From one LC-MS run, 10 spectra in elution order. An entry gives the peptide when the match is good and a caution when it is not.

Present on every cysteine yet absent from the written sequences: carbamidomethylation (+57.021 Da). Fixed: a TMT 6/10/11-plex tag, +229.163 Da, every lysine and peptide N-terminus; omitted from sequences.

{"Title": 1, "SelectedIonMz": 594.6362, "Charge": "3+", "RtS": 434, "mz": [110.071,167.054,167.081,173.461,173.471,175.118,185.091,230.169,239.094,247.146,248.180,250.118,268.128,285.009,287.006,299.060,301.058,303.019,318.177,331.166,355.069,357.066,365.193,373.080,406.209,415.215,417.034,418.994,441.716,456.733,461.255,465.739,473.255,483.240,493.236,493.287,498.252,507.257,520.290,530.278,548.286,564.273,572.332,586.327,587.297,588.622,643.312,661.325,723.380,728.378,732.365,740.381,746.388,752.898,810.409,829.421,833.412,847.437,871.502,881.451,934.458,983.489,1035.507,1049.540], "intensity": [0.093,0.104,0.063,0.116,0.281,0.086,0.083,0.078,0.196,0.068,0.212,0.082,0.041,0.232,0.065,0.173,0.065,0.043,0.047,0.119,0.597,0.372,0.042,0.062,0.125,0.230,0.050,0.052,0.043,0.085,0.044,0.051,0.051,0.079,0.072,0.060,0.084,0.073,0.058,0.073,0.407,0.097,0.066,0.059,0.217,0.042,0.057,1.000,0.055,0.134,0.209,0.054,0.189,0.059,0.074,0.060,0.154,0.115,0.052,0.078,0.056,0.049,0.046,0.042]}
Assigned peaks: 175.12: y1, 406.21: y4, 493.24: y5, 564.27: y6, 661.33: y7, 331.17: y7++, 732.37: y8, 833.41: y9, 934.46: y10, 1035.51: y11, 461.26: b3, 548.29: b4, 746.39: b6, 847.44: b7, 1049.54: b9, 643.31: y7-H2O, 530.28: b4-H2O, 728.38: b6-H2O, 829.42: b7-H2O, 520.29: a4, 588.62: prec-NH3+++, 230.17: tag ion
Leading candidate: SSGSPTTTTAPASSGSR isolated at M+1
Estimated confidence: firm, 99%
Monoisotopic mass: 1779.8802 Da; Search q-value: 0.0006; Taxon: Chaetomium thermophilum

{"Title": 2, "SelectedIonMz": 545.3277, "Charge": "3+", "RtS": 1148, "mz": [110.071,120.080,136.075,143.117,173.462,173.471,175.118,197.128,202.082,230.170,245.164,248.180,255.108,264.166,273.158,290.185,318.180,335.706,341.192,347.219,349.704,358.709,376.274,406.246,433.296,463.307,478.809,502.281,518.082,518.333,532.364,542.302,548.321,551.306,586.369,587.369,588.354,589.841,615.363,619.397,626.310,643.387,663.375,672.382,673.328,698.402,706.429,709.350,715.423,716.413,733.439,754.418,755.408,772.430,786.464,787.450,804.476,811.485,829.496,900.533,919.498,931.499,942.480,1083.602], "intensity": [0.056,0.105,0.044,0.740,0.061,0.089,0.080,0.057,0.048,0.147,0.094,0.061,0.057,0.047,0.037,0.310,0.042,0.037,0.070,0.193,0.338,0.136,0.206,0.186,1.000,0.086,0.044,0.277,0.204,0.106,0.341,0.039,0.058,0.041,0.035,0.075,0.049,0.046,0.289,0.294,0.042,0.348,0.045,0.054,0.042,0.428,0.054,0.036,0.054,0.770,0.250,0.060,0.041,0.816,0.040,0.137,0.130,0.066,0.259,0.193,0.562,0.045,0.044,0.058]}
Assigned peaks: 376.27: y1, 433.30: y2, 532.36: y3, 619.40: y4, 733.44: y5, 804.48: y6, 502.28: b3, 615.36: b4, 716.41: b5, 829.50: b6, 900.53: b7, 715.42: y5-H2O, 358.71: y5-NH3++, 786.46: y6-H2O, 787.45: y6-NH3, 698.40: b5-H2O, 811.49: b6-H2O, 1083.60: b9-H2O, 587.37: a4, 202.08: NS internal, 230.17: tag ion
Leading candidate: SANITIANSVGK isolated at M+1
Estimated confidence: firm, 99%
Monoisotopic mass: 1631.9612 Da; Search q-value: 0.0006; Taxon: Chaetomium thermophilum

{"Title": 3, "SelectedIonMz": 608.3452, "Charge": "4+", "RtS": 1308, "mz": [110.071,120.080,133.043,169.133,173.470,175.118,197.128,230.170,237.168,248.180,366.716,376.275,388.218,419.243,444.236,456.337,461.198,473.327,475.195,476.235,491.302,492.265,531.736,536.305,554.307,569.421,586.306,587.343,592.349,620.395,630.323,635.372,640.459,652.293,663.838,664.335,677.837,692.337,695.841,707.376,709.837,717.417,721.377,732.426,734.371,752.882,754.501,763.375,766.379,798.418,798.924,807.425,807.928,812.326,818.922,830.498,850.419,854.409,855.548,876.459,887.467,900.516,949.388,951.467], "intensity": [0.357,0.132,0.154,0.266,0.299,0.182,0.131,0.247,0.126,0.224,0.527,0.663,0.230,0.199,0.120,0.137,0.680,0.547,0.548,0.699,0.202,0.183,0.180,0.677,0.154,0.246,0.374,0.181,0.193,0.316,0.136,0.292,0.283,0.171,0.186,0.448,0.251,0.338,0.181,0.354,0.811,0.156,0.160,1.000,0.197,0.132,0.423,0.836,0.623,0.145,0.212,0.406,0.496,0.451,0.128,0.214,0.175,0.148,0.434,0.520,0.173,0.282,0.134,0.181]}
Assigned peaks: 376.28: y1, 473.33: y2, 237.17: y2++, 620.40: y3, 807.43: b12++, 798.42: b12-H2O++, 110.07: immonium H, 120.08: immonium F, 230.17: tag ion, 798.92: b12-H2O++ isotope, 807.93: b12++ isotope
Leading candidate: LHIVEVDHPETNPVFPK isolated at M+1
Estimated confidence: tentative, 45%

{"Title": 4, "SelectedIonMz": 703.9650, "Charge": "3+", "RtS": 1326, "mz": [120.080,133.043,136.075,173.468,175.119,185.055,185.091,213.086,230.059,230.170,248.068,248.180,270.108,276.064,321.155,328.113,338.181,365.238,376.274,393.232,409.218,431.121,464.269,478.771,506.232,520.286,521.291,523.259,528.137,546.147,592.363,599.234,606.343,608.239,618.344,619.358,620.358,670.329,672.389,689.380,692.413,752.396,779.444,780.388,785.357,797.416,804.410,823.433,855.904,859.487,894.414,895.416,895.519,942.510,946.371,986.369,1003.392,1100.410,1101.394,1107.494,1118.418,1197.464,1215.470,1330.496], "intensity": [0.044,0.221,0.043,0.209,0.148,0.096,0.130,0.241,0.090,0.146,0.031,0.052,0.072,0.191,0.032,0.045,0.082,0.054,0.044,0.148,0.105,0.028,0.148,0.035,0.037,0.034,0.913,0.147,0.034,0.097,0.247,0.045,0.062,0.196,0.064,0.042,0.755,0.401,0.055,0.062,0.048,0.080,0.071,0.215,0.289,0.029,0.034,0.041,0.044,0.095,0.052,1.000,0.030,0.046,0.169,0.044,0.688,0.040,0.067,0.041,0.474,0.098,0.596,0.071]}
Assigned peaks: no ion series assigned
Leading candidate: unknown

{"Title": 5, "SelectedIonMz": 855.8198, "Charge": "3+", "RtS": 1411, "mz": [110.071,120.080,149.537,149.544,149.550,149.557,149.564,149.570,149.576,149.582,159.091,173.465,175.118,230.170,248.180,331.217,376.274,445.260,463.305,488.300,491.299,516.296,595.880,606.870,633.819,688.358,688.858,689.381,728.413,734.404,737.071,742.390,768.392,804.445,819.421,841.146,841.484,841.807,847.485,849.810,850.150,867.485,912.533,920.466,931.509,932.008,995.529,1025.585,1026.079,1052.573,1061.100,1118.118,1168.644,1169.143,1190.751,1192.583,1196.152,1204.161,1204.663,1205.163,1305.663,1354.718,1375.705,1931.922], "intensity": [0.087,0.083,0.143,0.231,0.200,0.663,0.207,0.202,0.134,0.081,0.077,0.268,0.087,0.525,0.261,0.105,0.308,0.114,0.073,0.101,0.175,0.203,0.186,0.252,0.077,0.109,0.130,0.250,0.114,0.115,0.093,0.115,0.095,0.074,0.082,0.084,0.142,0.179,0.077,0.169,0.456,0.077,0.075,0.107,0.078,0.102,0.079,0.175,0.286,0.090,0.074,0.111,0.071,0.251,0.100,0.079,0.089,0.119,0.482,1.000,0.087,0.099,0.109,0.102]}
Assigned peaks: 376.27: y1, 463.31: y2, 1190.75: y7, 595.88: y7++, 912.53: y13++, 1025.59: y15++, 1061.10: y16++, 1118.12: y17++, 331.22: b1, 445.26: b2, 516.30: b3, 742.39: b5, 1375.71: b11, 931.51: b13++, 995.53: b15++, 847.49: y12-NH3++, 1052.57: y16-NH3++, 488.30: a3, 849.81: prec-H2O+++, 850.15: prec-NH3+++, 230.17: tag ion, 932.01: b13++ isotope, 1026.08: y15++ isotope
Leading candidate: TNAPEIQAAIDKEGAISK with a sodium ion in place of a proton (+21.982 Da) (unlocalised)
Estimated confidence: good, 90%
Taxon: Chaetomium thermophilum

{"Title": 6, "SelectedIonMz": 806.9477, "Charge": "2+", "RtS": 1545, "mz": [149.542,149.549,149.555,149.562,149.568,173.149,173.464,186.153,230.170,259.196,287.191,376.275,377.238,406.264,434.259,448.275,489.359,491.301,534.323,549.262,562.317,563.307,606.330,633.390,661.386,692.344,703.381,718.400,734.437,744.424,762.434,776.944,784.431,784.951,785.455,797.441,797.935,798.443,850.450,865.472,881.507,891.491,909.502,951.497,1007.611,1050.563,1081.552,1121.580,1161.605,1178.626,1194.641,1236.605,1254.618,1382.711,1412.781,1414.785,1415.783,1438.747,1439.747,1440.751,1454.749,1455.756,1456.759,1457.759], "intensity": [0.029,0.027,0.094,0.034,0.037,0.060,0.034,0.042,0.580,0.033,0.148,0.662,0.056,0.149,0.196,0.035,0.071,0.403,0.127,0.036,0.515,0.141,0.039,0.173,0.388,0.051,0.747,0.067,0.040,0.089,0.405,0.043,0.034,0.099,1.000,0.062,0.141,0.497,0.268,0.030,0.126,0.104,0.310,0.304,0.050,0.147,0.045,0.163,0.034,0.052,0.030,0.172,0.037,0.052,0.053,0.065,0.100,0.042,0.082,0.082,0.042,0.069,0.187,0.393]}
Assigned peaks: 376.28: y1, 491.30: y2, 606.33: y3, 703.38: y4, 850.45: y5, 951.50: y6, 1050.56: y7, 1178.63: y8, 287.19: b1, 434.26: b2, 562.32: b3, 661.39: b4, 762.43: b5, 909.50: b6, 1121.58: b8, 1236.61: b9, 1161.61: y8-NH3, 744.42: b5-H2O, 891.49: b6-H2O, 259.20: a1, 406.26: a2, 534.32: a3, 633.39: a4, 734.44: a5, 881.51: a6, 797.44: prec-H2O++, 797.94: prec-NH3++, 230.17: tag ion, 798.44: prec-NH3++ isotope
Leading candidate: GFQVTFPDDK isolated at M+1
Estimated confidence: good, 90%
Monoisotopic mass: 1610.8710 Da; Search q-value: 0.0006; Taxon: Chaetomium thermophilum

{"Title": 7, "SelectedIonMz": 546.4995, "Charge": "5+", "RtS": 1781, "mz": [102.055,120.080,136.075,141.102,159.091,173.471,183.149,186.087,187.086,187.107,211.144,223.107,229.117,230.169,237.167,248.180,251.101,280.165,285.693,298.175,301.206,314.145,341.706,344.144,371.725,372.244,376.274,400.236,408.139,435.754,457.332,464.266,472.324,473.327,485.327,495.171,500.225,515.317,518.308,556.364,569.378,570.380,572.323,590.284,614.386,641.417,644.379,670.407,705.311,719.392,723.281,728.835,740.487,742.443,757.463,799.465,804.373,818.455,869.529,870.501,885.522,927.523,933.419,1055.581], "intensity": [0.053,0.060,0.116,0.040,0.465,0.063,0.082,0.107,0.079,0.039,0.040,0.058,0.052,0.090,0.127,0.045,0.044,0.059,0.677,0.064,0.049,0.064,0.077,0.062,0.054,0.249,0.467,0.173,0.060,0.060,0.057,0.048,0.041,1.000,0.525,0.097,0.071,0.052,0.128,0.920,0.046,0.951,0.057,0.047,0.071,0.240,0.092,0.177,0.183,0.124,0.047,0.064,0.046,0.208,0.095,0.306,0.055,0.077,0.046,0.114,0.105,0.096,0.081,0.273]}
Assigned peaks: 376.27: y1, 473.33: y2, 237.17: y2++, 570.38: y3, 285.69: y3++, 641.42: y4, 740.49: y5, 869.53: y6, 301.21: b1, 372.24: b2, 485.33: b3, 556.36: b4, 742.44: b5, 799.47: b6, 870.50: b7, 927.52: b8, 1055.58: b9, 457.33: a3, 183.15: PL-CO internal, 186.09: GQ internal, 211.14: PL internal, 223.11: SY-CO internal, 229.12: VE internal, 251.10: SY internal, 280.17: PLS-H2O internal, 298.18: PLS internal, 314.15: GAGQ internal, 344.14: EDV internal, 408.14: YED internal, 495.17: SYED internal, 590.28: PLSYE internal, 705.31: PLSYED internal, 102.06: immonium E, 136.08: immonium Y, 159.09: immonium W, 230.17: tag ion
Leading candidate: AAIAWGAGQPLSYEDVEVAPPK isolated at M+1
Estimated confidence: firm, 99%
Monoisotopic mass: 2726.4685 Da; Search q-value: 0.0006; Taxon: Chaetomium thermophilum

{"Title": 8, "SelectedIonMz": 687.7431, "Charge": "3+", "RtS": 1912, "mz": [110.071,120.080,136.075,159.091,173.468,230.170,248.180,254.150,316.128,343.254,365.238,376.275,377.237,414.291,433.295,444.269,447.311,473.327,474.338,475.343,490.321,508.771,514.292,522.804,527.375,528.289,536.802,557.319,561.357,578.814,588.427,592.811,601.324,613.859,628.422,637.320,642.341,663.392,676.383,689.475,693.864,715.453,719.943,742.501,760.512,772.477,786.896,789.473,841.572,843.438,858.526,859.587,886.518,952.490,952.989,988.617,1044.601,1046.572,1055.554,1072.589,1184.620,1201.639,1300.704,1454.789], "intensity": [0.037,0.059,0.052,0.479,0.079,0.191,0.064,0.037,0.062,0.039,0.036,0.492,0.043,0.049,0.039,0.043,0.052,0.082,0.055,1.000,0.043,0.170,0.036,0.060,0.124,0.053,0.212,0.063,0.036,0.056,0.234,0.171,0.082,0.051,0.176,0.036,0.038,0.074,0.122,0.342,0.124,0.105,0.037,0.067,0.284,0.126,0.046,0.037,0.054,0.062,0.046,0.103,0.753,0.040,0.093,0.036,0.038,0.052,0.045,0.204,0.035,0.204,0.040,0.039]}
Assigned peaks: 376.28: y1, 475.34: y2, 588.43: y3, 689.48: y4, 760.51: y5, 859.59: y6, 988.62: y7, 343.25: b1, 414.29: b2, 527.38: b3, 628.42: b4, 715.45: b5, 772.48: b6, 886.52: b7, 1072.59: b8, 1201.64: b9, 1300.70: b10, 742.50: y5-H2O, 841.57: y6-H2O, 1184.62: b9-NH3, 1454.79: b12-H2O, 858.53: a7, 1044.60: a8, 316.13: WE internal, 159.09: immonium W, 230.17: tag ion
Leading candidate: IALTSGNWEVATIVK isolated at M+1
Estimated confidence: firm, 99%
Monoisotopic mass: 2059.2083 Da; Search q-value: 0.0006; Taxon: Chaetomium thermophilum

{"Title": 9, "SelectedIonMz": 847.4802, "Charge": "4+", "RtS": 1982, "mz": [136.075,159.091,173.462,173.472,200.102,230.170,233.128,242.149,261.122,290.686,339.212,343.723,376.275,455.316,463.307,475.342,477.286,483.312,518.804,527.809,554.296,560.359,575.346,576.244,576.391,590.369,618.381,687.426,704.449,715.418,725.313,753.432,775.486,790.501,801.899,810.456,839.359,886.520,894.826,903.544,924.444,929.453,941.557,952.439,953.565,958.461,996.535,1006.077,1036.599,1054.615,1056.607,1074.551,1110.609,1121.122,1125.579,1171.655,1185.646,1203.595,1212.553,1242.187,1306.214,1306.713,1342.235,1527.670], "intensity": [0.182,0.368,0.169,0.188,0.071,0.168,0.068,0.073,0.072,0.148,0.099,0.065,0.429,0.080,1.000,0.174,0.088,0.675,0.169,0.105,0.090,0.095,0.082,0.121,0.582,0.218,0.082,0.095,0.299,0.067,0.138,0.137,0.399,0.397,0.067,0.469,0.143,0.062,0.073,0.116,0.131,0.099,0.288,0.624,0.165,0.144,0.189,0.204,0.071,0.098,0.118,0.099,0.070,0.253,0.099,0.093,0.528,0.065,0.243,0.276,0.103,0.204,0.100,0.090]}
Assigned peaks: 376.28: y1, 463.31: y2, 576.39: y3, 704.45: y4, 775.49: y5, 903.54: y6, 483.31: b3, 790.50: b6, 953.57: b7, 1054.62: b8, 941.56: b13++, 1006.08: b14++, 1056.61: b15++, 1121.12: b16++, 1185.65: b17++, 1242.19: b18++, 1306.21: b19++, 687.43: y4-NH3, 343.72: y4-H2O++, 886.52: y6-NH3, 1036.60: b8-H2O, 455.32: a3, 200.10: QA internal, 242.15: LQ internal, 715.42: EDLK internal, 136.08: immonium Y, 230.17: tag ion, 1306.71: b19++ isotope
Leading candidate: GPVPPLYTLEDLKETEELQAQISK isolated at M+1
Estimated confidence: firm, 99%
Monoisotopic mass: 3384.9001 Da; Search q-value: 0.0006; Taxon: Chaetomium thermophilum

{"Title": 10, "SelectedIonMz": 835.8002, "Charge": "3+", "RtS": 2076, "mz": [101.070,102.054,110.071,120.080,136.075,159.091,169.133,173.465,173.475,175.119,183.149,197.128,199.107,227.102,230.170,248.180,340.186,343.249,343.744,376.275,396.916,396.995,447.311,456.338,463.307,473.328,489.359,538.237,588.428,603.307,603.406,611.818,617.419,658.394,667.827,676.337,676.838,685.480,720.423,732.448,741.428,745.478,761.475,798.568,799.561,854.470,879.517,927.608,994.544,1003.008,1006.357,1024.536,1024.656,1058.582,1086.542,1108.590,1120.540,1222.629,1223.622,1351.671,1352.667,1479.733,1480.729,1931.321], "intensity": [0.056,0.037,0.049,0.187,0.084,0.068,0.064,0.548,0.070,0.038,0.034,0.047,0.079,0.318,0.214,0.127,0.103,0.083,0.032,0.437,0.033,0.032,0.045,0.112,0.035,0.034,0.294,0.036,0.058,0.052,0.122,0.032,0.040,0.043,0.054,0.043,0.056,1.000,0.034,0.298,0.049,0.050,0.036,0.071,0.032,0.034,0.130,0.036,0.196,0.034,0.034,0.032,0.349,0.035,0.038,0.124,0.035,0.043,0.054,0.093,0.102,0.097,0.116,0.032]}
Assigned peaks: 376.28: y1, 489.36: y2, 588.43: y3, 685.48: y4, 798.57: y5, 927.61: y6, 1024.66: y7, 1024.54: y15++, 456.34: b2, 603.41: b3, 732.45: b4, 879.52: b5, 994.54: b6, 1108.59: b7, 1222.63: b8, 1351.67: b9, 1479.73: b10, 169.13: PV-CO internal, 197.13: PV internal, 199.11: PE-CO internal, 227.10: PE internal, 340.19: PEI internal, 101.07: immonium Q, 102.05: immonium E, 120.08: immonium F, 230.17: tag ion, 1223.62: b8 isotope, 1352.67: b9 isotope, 1480.73: b10 isotope
Leading candidate: ILFEFDNNEQPEIPVLK isolated at M+2
Estimated confidence: firm, 99%
Monoisotopic mass: 2502.3776 Da; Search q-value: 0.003; Taxon: Chaetomium thermophilum

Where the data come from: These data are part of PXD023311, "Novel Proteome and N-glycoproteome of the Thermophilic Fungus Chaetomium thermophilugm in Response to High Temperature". Organism(s): Thermochaetoides thermophila. Digestion of the proteins employed trypsin. Which instrument and fragmentation? Q Exactive Plus and HCD.